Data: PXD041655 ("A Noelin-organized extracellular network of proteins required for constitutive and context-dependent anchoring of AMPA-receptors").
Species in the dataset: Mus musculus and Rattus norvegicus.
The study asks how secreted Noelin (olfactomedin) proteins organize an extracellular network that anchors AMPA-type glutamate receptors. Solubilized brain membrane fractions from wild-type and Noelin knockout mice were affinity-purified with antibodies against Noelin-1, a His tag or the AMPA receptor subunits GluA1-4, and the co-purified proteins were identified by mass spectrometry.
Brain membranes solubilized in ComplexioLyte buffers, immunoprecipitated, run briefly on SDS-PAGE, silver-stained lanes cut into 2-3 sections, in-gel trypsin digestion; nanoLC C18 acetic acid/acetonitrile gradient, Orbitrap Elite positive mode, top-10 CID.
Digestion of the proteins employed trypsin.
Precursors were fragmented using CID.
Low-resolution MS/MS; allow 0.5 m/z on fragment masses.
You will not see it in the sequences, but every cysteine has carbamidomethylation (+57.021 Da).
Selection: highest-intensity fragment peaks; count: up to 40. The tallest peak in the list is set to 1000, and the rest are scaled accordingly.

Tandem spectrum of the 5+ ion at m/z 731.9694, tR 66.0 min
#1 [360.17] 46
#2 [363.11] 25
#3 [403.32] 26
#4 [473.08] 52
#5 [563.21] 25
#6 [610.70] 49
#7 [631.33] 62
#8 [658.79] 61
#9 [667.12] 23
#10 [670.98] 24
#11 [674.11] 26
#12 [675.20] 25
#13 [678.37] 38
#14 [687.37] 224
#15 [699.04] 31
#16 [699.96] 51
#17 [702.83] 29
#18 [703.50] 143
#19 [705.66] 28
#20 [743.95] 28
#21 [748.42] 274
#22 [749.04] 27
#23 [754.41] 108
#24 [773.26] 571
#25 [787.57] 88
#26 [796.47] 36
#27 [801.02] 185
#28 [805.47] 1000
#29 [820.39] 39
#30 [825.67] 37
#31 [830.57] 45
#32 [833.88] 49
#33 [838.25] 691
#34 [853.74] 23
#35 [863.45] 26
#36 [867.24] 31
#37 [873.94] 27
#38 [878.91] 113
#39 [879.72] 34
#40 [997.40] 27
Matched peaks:
- 403.32: y3
- 631.33: y5
- 787.57: y14^2
- 754.41: y20^3
- 796.47: b7
- 748.42: b13^2 or y20-H2O^3
Peptide call: GSYMEVEDNRSQVETEDLILKPGVVHVIDIDR
Confidence: 0.90
Modifications: none
Share of listed intensity explained: 13%
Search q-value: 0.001
Observed mass: 3654.811 Da
Residues the ladder does not order: G1-E7, D8-Q12, V13-L18, I19-V27, I28-D29, I30-R32